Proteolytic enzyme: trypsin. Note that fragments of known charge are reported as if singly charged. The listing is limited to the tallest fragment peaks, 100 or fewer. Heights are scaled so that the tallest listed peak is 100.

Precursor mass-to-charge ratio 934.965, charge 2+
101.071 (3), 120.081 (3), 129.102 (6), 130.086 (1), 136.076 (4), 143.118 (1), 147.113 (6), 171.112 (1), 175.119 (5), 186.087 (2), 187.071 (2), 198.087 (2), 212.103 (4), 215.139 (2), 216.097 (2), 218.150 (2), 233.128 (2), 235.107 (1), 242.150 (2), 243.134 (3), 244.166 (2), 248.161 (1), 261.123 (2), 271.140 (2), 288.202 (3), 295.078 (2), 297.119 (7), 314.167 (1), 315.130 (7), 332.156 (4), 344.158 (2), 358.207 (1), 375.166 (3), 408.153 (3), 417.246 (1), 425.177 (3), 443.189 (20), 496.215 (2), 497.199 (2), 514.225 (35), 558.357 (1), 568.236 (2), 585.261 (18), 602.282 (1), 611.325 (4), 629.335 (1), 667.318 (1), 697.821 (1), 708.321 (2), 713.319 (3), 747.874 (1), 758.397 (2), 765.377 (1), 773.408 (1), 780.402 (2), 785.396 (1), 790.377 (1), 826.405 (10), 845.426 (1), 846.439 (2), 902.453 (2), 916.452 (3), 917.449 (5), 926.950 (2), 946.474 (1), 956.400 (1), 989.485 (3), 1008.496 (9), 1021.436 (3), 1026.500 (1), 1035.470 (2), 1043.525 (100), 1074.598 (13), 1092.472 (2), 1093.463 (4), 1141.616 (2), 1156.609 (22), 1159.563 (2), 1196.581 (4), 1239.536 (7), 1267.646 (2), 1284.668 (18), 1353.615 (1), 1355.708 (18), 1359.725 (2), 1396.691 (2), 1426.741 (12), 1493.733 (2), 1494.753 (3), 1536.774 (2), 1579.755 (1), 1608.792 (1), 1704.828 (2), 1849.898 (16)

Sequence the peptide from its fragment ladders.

For the precursor at m/z 934.965 in charge state 2+, the neutral mass is 1867.915 Da.

y-ion series, C-terminus onward, starting at 19.018 (water plus a proton):
y1 175.119: +156.101 = R
y2 288.202: +113.083 = L/I
y3 417.246: +129.044 = E
y5 611.325: +194.079 = a gap that fits G + H (order open)
y6 758.397: +147.072 = F
y7 845.426: +87.029 = S
y8 946.474: +101.048 = T
y9 1043.525: +97.051 = P
y10 1156.609: +113.084 = L/I
y11 1284.668: +128.059 = Q
y12 1355.708: +71.040 = A
y13 1426.741: +71.033 = A
MH+ - last y ion: 442.18 = a stretch that the mass alone does not identify

b series, N-terminal residue first, counted from a proton (1.007):
b 187.071: +186.064 = a gap that fits W, or A + D, or E + G (order open)
b 315.130: +128.059 = Q
b 443.189: +128.059 = Q
b 514.225: +71.036 = A
b 585.261: +71.036 = A
b 713.319: +128.058 = Q
b 826.405: +113.086 = L/I

Partial sequence: [186.064 Da]QQAAQLPTSF[194.079 Da]ELR. L stands for leucine or isoleucine, which have the same mass.

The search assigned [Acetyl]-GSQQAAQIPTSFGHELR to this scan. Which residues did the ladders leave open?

[Acetyl]-GS weighs 186.064, for the gap of 186.064.
GH weighs 194.080, for the gap of 194.079.
Whole peptide: calculated 1867.918 Da, measured 1867.915.

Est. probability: 99%
Fragment ions:
y1	175.119
y2	288.202
y3	417.246
y5	611.325
y6	758.397
y7	845.426
y8	946.474
y9	1043.525
y10	1156.609
y11	1284.668
y12	1355.708
y13	1426.741
b2	187.071
b3	315.130
b4	443.189
b5	514.225
b6	585.261
b7	713.319
b8	826.405
y9-NH3	1026.500
y11-NH3	1267.646
b3-H2O	297.119
b4-H2O	425.177
b5-H2O	496.215
b5-NH3	497.199
b6-NH3	568.236
int(SQ-H2O)	198.087
int(EL-CO)	215.139
int(SQ)	216.097
int(SF)	235.107
int(QI)	242.150
int(EL)	243.134
int(QAA)	271.140
int(SQQ)	344.158
Q immonium	101.071
F immonium	120.081